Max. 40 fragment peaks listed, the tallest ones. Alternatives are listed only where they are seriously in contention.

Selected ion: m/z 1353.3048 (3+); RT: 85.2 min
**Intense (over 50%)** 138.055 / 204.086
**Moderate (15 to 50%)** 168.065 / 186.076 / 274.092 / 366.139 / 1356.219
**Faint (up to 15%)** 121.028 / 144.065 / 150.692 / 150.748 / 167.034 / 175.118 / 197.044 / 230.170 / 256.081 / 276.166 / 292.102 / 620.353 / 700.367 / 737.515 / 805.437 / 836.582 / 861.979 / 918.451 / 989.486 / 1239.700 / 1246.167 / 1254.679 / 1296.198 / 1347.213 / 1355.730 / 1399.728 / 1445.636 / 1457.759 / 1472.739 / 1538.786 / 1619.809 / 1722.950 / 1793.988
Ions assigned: {"HexNAc fragment oxonium": 138.06, "HexNAc fragment oxonium": 144.07, "HexNAc-2H2O oxonium": 168.07, "y1": 175.12, "HexNAc-H2O oxonium": 186.08, "HexNAc oxonium": 204.09, "NeuAc-H2O oxonium": 274.09, "y2": 276.17, "NeuAc oxonium": 292.10, "HexHexNAc oxonium": 366.14, "b5²⁺": 620.35, "b6²⁺": 700.37, "b1": 737.52, "b8²⁺": 805.44, "b2": 836.58, "b9²⁺": 861.98, "b5": 1239.70, "Y0²⁺": 1254.68, "Y1²⁺": 1356.22, "b6": 1399.73, "Y2²⁺": 1457.76, "Y3²⁺": 1538.79, "Y4²⁺": 1619.81, "b9": 1722.95, "b10": 1793.99}
Proposed sequence: [TMTpro]-K[TMTpro]VC[Carbamidomethyl]QDC[Carbamidomethyl]PLLAPLN[Glycan:HexNAc3Hex4NeuAc1]DTR at M+1
How sure: 90%
Modified residues: a TMTpro tag on the N-terminus, a TMTpro tag on K1, carbamidomethylation on C3, carbamidomethylation on C6 and an N-glycan of composition HexNAc3Hex4NeuAc1 on N13 | Elemental formula: C154[13C]14H280N30[15N]4O75S2 | Calculated mass: 4055.8934 Da | Explained intensity: 90% | Bonds covered: 9 of 15 | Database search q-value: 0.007 | Order not fixed by the main ion series: C3-D5, P7-L8, P11-D14

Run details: Sampled organism(s): Homo sapiens. Proteins were cut into peptides with trypsin. MS instrument: Orbitrap Exploris 480 | fragmentation: HCD.